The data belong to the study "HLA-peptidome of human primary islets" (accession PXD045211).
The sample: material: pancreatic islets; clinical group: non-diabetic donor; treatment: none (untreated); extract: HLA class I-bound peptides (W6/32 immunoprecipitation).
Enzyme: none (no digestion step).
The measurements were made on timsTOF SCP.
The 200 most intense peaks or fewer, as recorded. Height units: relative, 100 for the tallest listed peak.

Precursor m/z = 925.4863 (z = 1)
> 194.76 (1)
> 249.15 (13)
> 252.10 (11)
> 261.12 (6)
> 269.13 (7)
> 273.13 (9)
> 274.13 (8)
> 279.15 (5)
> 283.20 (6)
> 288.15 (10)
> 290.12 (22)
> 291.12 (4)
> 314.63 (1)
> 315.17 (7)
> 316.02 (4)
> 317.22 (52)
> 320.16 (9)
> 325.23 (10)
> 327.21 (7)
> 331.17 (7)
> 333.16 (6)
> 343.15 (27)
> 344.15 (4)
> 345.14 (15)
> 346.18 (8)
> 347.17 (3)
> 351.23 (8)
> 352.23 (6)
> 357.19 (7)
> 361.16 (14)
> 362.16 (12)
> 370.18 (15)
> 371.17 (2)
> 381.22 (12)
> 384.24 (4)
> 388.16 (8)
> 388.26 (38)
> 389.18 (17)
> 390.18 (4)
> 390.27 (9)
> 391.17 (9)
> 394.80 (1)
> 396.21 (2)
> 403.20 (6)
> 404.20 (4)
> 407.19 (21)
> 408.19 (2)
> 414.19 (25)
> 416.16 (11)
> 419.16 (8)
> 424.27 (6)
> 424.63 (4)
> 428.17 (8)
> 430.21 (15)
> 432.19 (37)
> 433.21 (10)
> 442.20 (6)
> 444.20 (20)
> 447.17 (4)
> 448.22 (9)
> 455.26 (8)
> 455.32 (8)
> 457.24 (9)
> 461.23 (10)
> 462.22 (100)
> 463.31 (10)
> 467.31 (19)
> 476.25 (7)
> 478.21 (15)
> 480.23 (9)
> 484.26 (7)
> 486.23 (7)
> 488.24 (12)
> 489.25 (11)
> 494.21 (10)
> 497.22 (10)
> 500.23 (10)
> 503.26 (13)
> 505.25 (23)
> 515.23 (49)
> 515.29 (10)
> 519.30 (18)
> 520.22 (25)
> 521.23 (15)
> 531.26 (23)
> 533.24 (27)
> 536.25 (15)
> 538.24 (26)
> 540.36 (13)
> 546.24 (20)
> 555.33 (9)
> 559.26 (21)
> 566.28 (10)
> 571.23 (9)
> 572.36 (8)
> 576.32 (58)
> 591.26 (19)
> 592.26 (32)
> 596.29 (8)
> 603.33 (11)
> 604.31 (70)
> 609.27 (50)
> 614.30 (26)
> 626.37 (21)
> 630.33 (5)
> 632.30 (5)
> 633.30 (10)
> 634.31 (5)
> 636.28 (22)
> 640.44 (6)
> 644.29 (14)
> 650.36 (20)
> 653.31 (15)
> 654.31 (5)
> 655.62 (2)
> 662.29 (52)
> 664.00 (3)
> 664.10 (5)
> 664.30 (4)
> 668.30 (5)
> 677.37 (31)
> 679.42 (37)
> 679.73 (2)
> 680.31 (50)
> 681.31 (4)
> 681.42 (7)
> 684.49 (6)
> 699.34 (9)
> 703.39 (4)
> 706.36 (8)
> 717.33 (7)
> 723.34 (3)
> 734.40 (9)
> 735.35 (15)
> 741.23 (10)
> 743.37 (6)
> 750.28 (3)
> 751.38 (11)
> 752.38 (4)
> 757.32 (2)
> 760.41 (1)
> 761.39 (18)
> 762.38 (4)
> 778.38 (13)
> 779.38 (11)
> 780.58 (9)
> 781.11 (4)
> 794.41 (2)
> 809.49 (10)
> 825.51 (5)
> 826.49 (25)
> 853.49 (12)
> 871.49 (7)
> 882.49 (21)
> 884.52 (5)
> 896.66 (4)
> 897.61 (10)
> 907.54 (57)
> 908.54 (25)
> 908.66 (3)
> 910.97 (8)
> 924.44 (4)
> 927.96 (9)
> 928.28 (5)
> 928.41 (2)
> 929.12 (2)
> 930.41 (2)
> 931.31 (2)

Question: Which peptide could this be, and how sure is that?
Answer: FTTGMAAVK - 99%

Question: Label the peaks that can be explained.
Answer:
- 290.12: int TGM
- 291.12: int TGM iso1
- 317.22: y3
- 361.16: int TGMA
- 388.26: y4
- 389.18: b4-H2O
- 390.18: b4-H2O iso1
- 391.17: int TTGM
- 407.19: b4
- 408.19: b4 iso1
- 519.30: y5
- 520.22: b5-H2O
- 521.23: b5-H2O iso1
- 538.24: b5
- 576.32: y6
- 591.26: b6-H2O
- 609.27: b6
- 662.29: b7-H2O
- 677.37: y7
- 680.31: b7
- 681.31: b7 iso1
- 760.41: y8-H2O

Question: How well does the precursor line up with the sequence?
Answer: m/z calculated: 925.4812. Resulting error: +5.5 ppm.

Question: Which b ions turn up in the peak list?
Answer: b4, b5, b6 and b7.

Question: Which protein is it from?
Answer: Unconventional myosin-XVIIIa (MYO18A, Q92614), residues 1009 to 1017.

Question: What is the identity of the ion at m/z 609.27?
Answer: The ion b6 gives the peak at m/z 609.27; it corresponds to the first 6 residues (FTTGMA), charge 1+.